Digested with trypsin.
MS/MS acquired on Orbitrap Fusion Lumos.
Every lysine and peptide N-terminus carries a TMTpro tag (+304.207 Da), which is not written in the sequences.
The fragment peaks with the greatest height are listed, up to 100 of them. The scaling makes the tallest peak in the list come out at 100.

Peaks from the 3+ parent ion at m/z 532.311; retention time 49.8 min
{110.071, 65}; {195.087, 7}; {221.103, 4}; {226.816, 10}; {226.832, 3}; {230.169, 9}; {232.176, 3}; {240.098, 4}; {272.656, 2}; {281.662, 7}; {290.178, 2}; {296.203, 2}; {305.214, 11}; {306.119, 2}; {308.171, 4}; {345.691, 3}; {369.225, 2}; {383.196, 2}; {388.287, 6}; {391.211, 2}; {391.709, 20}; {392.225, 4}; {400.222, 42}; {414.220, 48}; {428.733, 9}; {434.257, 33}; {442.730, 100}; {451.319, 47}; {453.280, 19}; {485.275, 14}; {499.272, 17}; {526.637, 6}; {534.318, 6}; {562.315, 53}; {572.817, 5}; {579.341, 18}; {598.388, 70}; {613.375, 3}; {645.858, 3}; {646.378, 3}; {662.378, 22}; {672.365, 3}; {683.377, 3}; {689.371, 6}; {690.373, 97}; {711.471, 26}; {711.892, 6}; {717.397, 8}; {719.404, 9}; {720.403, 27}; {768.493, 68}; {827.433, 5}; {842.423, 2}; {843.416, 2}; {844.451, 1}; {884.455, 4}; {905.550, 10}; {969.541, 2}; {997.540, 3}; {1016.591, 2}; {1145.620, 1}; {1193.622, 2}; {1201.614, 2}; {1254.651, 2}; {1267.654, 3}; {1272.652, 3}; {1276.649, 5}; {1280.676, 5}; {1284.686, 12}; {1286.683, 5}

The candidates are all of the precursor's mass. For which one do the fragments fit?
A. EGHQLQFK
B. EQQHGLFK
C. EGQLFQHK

B

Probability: 0.99
Peak annotations: 451.319 y(1) | 598.388 y(2) | 711.471 y(3) | 768.493 y(4) | 905.550 y(5) | 453.280 y(5)^2 | 434.257 b(1) | 562.315 b(2) | 690.373 b(3) | 827.433 b(4) | 414.220 b(4)^2 | 884.455 b(5) | 442.730 b(5)^2 | 997.540 b(6) | 499.272 b(6)^2 | 1016.591 y(6)-17 | 672.365 b(3)-18 | 534.318 a(2) | 662.378 a(3) | 969.541 a(6) | 526.637 parent-17^3 | 195.087 HG internal | 308.171 HGL internal | 110.071 imm. H | 305.214 whole tag